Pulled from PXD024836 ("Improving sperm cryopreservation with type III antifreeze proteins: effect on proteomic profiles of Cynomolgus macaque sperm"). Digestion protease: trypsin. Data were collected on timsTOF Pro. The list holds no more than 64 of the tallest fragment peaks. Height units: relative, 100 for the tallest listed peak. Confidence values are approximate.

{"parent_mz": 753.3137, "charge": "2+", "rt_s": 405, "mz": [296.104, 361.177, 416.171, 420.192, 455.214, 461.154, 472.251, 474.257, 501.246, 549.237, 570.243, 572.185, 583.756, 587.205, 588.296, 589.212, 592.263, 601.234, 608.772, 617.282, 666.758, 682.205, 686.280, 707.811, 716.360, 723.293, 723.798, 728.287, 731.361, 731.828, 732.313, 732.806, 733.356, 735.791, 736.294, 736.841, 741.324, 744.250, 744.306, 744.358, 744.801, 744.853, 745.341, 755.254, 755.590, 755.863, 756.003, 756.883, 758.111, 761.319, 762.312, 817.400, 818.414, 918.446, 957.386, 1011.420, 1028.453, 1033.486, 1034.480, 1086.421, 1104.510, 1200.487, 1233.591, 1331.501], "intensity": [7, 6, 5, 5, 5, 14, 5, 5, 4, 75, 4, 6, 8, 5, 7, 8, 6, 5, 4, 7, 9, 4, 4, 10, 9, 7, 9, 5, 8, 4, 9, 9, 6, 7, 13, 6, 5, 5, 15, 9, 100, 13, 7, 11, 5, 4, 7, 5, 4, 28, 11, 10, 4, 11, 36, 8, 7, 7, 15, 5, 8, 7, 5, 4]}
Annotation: {"296.104": "a2", "420.192": "y3", "461.154": "b3", "549.237": "y4", "572.185": "b4-17", "587.205": "int PDENM", "589.212": "b4", "728.287": "b5-17", "744.306": "precursor-18(2+)", "744.801": "precursor-17(2+)", "761.319": "y6", "957.386": "b7", "1028.453": "y8-17", "1086.421": "b8", "1200.487": "b9", "1331.501": "b10"}
Call: C(cam)YHQRPDENMR
Reliability: firm, 99%
Mods: carbamidomethylation on C1
Formula: C60H92N22O20S2
Calculated mass: 1504.6300 Da
Error: -11.4 ppm
Matched intensity: 49%
Backbone bonds with an ion: 7 of 10
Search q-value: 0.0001
Specificity: one end was not made by the enzyme
Order not fixed by the main ion series: C1-H3, P6-D7